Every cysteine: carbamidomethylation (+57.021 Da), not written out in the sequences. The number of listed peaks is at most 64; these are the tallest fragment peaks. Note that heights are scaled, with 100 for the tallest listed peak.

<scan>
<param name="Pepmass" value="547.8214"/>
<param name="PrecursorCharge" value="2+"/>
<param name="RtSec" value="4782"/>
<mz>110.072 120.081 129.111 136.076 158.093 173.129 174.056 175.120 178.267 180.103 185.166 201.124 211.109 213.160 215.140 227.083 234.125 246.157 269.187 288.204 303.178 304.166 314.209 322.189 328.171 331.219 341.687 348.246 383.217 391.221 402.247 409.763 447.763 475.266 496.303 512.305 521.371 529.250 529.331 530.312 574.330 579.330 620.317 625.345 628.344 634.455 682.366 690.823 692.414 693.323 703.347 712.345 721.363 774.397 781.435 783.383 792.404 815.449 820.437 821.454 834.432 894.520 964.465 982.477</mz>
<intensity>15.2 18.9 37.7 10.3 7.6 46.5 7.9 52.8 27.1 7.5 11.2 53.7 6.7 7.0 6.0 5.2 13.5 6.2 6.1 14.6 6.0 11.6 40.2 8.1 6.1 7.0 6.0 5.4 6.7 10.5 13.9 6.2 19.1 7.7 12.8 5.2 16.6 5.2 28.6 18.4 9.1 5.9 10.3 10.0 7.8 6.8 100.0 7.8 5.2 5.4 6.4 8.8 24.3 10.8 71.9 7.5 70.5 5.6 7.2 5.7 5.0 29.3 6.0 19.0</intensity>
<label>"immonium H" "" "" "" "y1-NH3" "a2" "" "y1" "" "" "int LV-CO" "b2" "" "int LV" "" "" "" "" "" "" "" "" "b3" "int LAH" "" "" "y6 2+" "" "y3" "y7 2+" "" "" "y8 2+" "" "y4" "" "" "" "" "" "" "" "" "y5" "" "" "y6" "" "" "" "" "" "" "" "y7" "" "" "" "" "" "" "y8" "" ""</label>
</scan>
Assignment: SLLVGELAHR, probability 99%
Mods: none | Calculated monoisotopic mass: 1093.6244 Da | Intensity explained: 48% | Bond coverage: 7 of 9 | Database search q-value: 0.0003 | Source protein: histidine kinase (RHE_PF00079, Q2JZL4) | Taxon: Rhizobium etli | Precursor neutral mass: 1093.628 Da | Order not shown by the fragments: S1-L2, A8-H9

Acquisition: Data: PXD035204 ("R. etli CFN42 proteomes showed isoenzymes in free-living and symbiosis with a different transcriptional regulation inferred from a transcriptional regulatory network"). The sample under study is from Rhizobium etli CFN 42. Sample conditions: strain: CFN42; material: bacteroids from root nodules; setting: symbiosis with Phaseolus vulgaris; time: 18 days post-inoculation. Enzymatic digestion was performed using trypsin. Fragmentation was carried out by HCD, with LTQ as the instrument.